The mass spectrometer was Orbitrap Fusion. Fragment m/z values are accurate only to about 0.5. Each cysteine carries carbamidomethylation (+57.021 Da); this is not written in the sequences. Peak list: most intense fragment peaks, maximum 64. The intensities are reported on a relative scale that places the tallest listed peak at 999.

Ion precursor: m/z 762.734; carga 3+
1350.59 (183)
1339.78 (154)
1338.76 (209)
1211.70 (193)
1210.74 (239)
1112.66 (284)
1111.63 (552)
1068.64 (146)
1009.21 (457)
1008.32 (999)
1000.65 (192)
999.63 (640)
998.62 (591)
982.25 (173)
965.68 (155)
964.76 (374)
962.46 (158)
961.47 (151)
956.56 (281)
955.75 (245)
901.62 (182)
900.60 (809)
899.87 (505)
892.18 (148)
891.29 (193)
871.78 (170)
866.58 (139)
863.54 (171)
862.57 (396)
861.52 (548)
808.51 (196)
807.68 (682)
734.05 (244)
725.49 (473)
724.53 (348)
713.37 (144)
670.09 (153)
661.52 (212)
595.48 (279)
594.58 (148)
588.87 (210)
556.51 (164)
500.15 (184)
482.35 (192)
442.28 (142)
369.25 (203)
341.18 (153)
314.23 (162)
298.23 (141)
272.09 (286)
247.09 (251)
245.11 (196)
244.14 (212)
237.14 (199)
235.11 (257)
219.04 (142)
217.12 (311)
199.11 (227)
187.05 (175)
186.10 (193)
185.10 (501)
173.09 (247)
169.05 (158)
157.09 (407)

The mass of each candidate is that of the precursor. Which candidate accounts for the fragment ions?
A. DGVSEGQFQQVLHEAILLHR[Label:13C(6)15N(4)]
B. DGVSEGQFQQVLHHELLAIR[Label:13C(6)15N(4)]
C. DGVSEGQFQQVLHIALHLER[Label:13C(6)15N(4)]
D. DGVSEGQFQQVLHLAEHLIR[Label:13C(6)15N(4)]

The peptide is DGVSEGQFQQVLHHELLAIR[Label:13C(6)15N(4)] (B). The b and y ion matches total 19 for A, 23 for B, 20 for C and 19 for D.

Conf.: 0.99
Fragment matches:
173.09: b2+
185.10: y1+
244.14: a3+
272.09: b3+
298.23: y2+
341.18: b4-H2O+
369.25: y3+
482.35: y4+
556.51: y9++
595.48: y5+
670.09: y11++
713.37: b13++
724.53: y6+
734.05: y12++
807.68: y13++
861.52: y7+
871.78: y14++
899.87: y15++
964.76: y16++
998.62: y8+
1008.32: y17++
1111.63: y9+
1112.66: y9+ M+1
1210.74: y10+
1211.70: y10+ M+1
1338.76: y11+
1339.78: y11+ M+1